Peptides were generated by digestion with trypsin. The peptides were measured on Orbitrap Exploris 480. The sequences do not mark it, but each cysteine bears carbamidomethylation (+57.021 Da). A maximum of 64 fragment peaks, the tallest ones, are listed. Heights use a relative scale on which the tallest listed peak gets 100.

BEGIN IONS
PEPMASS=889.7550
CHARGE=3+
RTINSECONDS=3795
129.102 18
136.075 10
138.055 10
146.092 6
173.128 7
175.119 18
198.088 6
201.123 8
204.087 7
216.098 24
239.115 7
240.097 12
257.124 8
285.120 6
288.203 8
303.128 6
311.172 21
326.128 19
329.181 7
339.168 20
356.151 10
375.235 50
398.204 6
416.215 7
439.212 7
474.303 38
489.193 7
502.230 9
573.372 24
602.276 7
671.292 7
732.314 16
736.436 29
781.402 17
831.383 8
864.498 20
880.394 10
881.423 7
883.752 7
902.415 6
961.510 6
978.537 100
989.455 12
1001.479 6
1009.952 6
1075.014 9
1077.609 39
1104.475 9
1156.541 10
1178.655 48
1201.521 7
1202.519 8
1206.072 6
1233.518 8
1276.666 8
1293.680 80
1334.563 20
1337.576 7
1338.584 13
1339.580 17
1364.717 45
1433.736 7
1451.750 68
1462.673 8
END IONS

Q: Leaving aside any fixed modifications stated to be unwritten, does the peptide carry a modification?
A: No modifications to list.

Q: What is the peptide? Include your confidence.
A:
* QQVYLQMNSLKTEDSAVYYCAR, probability 99%

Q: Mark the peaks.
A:
* 136.08 = imm(Y)
* 175.12 = y1
* 239.12 = b2-H2O
* 240.10 = b2-NH3
* 257.12 = b2
* 339.17 = b3-NH3
* 502.23 = b4-NH3
* 732.31 = y5
* 831.38 = y6
* 880.39 = y15-NH3++
* 883.75 = precursor-H2O+++
* 902.42 = y7
* 989.46 = y8
* 1009.95 = y17-NH3++
* 1075.01 = y18++
* 1104.48 = y9
* 1156.54 = y19++
* 1206.07 = y20++
* 1233.52 = y10
* 1334.56 = y11
* 1462.67 = y12
Further peaks fit a co-eluting peptide: ISQSADTVNQYVVSLR (2+, m/z 890.46): b2 201.12, y2 288.20, b3 329.18, y3 375.24, b4 416.22, y4 474.30, y5 573.37, b6 602.28, y6 736.44, y7 864.50, y8 978.54, y9 1077.61, y10 1178.66, y11 1293.68, y12 1364.72, y13 1451.75